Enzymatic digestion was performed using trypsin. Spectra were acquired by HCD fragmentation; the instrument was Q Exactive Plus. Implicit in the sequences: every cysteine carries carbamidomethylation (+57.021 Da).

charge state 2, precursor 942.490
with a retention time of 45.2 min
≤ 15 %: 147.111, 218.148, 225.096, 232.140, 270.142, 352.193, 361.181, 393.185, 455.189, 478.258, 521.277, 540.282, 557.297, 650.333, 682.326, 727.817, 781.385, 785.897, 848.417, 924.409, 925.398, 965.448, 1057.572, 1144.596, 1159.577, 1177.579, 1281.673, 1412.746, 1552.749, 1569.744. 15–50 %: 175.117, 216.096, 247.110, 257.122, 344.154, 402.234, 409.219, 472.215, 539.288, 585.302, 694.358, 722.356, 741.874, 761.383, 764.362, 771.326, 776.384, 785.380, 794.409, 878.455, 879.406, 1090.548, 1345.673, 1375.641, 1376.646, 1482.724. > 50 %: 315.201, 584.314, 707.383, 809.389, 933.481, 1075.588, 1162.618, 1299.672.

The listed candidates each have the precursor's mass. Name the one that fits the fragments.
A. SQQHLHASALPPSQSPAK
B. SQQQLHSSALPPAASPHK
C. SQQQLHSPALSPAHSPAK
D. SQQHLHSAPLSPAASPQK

Option C, SQQQLHSPALSPAHSPAK.

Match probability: 0.99
Fragment annotation:
* 147.111 = y1
* 216.096 = b2
* 218.148 = y2
* 225.096 = internal HS
* 257.122 = internal QQ
* 315.201 = y3
* 344.154 = b3
* 393.185 = internal HSPA
* 402.234 = y4
* 455.189 = b4-NH3
* 472.215 = b4
* 521.277 = y5-H2O
* 539.288 = y5
* 557.297 = a5
* 585.302 = b5
* 650.333 = y13^2
* 694.358 = a6
* 707.383 = y7
* 722.356 = b6
* 741.874 = b14^2
* 776.384 = b15-H2O^2
* 781.385 = a7
* 785.380 = b15^2
* 794.409 = y8
* 809.389 = b7
* 933.481 = precursor-H2O^2
* 1057.572 = y11-H2O
* 1075.588 = y11
* 1090.548 = b10
* 1144.596 = y12-H2O
* 1159.577 = b11-H2O
* 1162.618 = y12
* 1177.579 = b11
* 1281.673 = y13-H2O
* 1299.672 = y13
* 1345.673 = b13
* 1412.746 = y14
* 1482.724 = b14
* 1552.749 = b15-NH3
* 1569.744 = b15